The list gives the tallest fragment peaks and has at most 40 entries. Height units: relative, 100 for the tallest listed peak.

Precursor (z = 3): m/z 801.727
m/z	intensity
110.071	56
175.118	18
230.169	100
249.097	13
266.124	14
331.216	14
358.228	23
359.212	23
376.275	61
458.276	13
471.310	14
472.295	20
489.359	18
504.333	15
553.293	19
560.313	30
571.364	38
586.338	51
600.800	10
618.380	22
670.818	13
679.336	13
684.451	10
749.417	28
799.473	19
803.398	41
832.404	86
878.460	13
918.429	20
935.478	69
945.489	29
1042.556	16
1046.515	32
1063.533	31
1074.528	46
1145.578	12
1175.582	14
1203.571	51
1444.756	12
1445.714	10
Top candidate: (tmt)-QLDMDLEEHQGEMNQK(tmt)
Certainty: 99%
Formula: C94[13C]8H165N25[15N]2O35S2
Matched intensity: 69%
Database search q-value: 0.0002
Peak annotations:
y1 376.28
y2 504.33
y3 618.38
y4 749.42
y5 878.46
y6 935.48
y7 1063.53
y8^2+ 600.80
b1 358.23
b2 471.31
b3 586.34
b5 832.40
b6 945.49
b7 1074.53
b8 1203.57
b9^2+ 670.82
y7-NH3 1046.52
a8 1175.58
internal-HQ 266.12
immonium H 110.07
cleaved tag 230.17

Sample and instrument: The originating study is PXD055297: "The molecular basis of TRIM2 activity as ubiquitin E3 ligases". The study's record names Homo sapiens and Mus musculus. The sample: method: TMT isobaric labelling, high pH reversed-phase fractionation, nanoLC-MS/MS DDA; fraction: fraction 7. The enzyme used for digestion was trypsin. Ions fragmented via HCD.